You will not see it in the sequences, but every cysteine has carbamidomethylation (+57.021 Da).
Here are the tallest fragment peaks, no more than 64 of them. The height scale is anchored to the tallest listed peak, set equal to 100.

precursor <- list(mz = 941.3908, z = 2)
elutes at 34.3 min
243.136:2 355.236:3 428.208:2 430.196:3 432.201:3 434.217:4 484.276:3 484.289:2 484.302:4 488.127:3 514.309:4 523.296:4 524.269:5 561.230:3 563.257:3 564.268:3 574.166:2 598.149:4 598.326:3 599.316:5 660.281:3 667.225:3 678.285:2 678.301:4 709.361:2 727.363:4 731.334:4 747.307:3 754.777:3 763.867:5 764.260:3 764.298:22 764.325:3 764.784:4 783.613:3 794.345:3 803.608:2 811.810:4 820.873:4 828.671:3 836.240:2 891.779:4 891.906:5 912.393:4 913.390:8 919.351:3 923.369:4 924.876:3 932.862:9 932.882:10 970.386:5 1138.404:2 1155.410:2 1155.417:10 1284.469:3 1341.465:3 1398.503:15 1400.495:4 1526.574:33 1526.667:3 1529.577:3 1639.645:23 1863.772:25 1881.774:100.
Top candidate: ELIQGGEY[Phospho]FSDEQMR [firm, 99%]
Modified residues: phosphorylation on Y8
Formula: C77H117N20O31PS
Monoisotopic mass: 1880.7652 Da
Precursor error: +1.0 ppm
Explained intensity: 59%
Bonds covered: 10 of 14
From protein: Coiled-coil domain-containing protein 97 (CCDC97, Q96F63)
Position in protein: 164-178
Measured neutral mass: 1880.767 Da
Marked peaks:
434.22 → y3
563.26 → y4
678.29 → y5
912.39 → y7
1155.42 → y8
1284.47 → y9
1341.47 → y10
1398.50 → y11
1526.57 → y12
1639.65 → y13
243.14 → b2
484.28 → b4
598.33 → b6
727.36 → b7
970.39 → b8
660.28 → y5-H2O
747.31 → y6-H2O
1138.40 → y8-NH3
754.78 → y12-H2O^2
811.81 → y13-NH3^2
523.30 → b5-H2O
524.27 → b5-NH3
709.36 → b7-H2O
932.88 → prec-NH3^2
1881.77 → prec
355.24 → int LIQ

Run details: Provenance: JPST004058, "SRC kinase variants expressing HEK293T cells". The sample analysed here came from Homo sapiens. Sample details: strain: HEK293T; material: cell lysate; extract: TiO2 phosphopeptide enrichment. Enzyme used for proteolysis: trypsin.